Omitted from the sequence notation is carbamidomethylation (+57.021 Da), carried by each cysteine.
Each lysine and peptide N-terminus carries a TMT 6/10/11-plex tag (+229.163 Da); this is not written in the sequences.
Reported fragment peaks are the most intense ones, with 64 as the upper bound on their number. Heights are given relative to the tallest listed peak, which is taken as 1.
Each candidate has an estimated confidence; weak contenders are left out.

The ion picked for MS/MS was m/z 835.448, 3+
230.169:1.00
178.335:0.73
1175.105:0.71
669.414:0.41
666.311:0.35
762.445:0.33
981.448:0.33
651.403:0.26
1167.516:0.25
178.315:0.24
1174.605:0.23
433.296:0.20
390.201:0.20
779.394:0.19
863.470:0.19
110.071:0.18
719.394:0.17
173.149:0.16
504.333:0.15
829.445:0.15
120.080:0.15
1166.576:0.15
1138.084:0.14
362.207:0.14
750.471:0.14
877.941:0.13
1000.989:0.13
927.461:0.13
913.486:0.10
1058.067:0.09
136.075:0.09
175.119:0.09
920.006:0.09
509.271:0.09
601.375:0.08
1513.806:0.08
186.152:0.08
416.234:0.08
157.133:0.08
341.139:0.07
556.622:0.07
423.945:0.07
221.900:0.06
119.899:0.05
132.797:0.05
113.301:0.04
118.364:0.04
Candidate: CFEISDADTKEVFAGK
Confidence: 99%
Modified residues: only the fixed ones
Chemical formula: C103[13C]12H181N22[15N]3O34S
Theoretical neutral mass: 2503.3237 Da
Cleavages seen: 9 of 15
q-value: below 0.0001
Protein: Serine/threonine-protein kinase PLK1 (PLK1, P53350)
Observed mass: 2503.322 Da
Matched peaks:
ion	m/z
Imm-F	120.08
whole tag	230.17
a1	362.21
b1	390.20
y2	433.30
y3	504.33
a2	509.27
y4	651.40
b3	666.31
y8^2	669.41
y5	750.47
y10^2	762.45
b4	779.39
prec-H2O^3	829.45
y12^2	863.47
b11^2	877.94
y13^2	920.01
b12^2	927.46
b6	981.45
b13^2	1000.99
y15^2	1058.07
b8	1167.52

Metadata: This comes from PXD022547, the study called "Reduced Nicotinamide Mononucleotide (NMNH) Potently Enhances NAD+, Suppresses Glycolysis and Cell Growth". In terms of species, the sample is from Homo sapiens. Sample conditions: material: cultured cells. The protein sample was treated with trypsin for digestion. Measured on Orbitrap Fusion Lumos (HCD).